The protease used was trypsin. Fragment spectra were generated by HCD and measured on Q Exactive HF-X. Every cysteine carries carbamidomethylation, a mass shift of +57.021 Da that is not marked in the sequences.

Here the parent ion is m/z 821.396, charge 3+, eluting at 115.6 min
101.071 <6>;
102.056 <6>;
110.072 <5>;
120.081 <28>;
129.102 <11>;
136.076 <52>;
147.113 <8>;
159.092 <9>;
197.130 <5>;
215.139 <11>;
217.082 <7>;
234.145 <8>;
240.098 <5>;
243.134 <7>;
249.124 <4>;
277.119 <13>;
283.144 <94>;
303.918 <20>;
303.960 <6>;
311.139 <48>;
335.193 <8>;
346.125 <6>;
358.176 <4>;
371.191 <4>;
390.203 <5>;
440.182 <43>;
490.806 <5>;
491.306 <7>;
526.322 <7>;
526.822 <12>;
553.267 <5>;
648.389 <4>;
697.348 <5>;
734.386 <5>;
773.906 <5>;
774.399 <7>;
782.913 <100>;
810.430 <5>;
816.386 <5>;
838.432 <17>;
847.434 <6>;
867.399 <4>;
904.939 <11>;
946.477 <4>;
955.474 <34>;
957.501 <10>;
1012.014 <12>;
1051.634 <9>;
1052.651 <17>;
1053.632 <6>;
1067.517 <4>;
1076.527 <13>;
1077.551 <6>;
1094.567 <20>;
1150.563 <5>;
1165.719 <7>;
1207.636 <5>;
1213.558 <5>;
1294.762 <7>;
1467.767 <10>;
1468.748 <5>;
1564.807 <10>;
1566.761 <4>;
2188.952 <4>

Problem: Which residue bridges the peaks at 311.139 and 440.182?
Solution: That is a gap of 129.043, so it matches glutamate (E) (residue mass 129.043).

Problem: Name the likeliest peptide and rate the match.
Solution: YFEITDEPPYIHFLNTFTSK
Conf.: 90%
Other candidates: none found

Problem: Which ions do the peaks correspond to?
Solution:
Imm-E 102.056
Imm-H 110.072
Imm-F 120.081
y1-H2O 129.102
Imm-Y 136.076
y1 147.113
y3-H2O 2+ 159.092
internal IT-H2O 197.130
internal IT 215.139
internal TD 217.082
y2 234.145
internal EI 243.134
internal TF 249.124
internal FE 277.119
a2 283.144
b2 311.139
y3 335.193
internal TDE 346.125
internal PPY 358.176
internal FEI 390.203
b3 440.182
b4 553.267
y6 697.348
y12 2+ 734.386
y13-H2O 2+ 773.906
y13-NH3 2+ 774.399
y13 2+ 782.913
y7 810.430
y14-H2O 2+ 838.432
y14 2+ 847.434
y15 2+ 904.939
y16-H2O 2+ 946.477
y16 2+ 955.474
y8 957.501
y17 2+ 1012.014
y18-H2O 2+ 1067.517
y18 2+ 1076.527
y9 1094.567
y10 1207.636
y12 1467.767
y13 1564.807